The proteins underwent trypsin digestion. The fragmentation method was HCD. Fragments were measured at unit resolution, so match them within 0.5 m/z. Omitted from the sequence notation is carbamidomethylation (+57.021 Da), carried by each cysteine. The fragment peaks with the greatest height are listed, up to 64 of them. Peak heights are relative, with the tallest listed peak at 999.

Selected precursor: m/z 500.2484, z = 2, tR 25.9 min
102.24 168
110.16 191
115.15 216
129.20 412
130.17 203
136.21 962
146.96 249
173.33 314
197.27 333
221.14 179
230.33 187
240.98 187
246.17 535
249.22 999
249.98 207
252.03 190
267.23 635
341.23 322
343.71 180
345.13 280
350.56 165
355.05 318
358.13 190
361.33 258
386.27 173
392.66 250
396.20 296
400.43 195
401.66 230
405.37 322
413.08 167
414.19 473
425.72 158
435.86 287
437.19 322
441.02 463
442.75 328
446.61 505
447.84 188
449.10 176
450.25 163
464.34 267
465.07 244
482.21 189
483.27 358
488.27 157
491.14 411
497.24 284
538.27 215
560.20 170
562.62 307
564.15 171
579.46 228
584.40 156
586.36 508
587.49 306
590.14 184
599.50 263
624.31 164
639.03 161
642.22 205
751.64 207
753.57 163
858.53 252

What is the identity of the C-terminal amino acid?
K, that is, lysine.

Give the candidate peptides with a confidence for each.
EHFPQDVK [0.99]

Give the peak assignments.
249.22 b_2-18; 267.23 b_2; 246.17 y_2; 586.36 y_5; 414.19 b_3; 129.20 y_1-18; 491.14 p-18^2; 396.20 b_3-18; 435.86 y_7^2; 361.33 y_3; 146.96 y_1; 110.16 immonium H; 386.27 a_3

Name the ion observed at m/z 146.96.
What appears at m/z 146.96 is y_1, namely the last residue (K), charge 1+.

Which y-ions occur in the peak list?
y1, y2, y3, y5 and y7.

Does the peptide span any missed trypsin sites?
No missed sites.